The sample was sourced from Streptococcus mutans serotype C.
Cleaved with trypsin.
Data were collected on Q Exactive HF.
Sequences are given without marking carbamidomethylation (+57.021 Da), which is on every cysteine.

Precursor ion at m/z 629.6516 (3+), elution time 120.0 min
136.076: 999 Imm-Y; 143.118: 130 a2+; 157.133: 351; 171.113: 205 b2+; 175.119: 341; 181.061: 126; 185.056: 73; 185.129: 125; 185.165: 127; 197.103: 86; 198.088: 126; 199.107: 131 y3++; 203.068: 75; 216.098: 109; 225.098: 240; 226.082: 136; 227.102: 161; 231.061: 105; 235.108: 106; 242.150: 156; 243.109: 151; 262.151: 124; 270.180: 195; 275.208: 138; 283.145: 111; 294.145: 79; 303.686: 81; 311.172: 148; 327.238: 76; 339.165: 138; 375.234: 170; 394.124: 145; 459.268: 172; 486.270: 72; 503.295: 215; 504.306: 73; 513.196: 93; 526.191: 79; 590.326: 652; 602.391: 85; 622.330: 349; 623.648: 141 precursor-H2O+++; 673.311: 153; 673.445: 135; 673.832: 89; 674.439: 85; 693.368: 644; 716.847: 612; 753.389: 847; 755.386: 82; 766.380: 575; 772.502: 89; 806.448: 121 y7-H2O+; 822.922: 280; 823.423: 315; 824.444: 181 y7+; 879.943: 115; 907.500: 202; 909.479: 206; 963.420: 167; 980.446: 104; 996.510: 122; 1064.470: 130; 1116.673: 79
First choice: IGKEDYDELKIGESYK - 0.60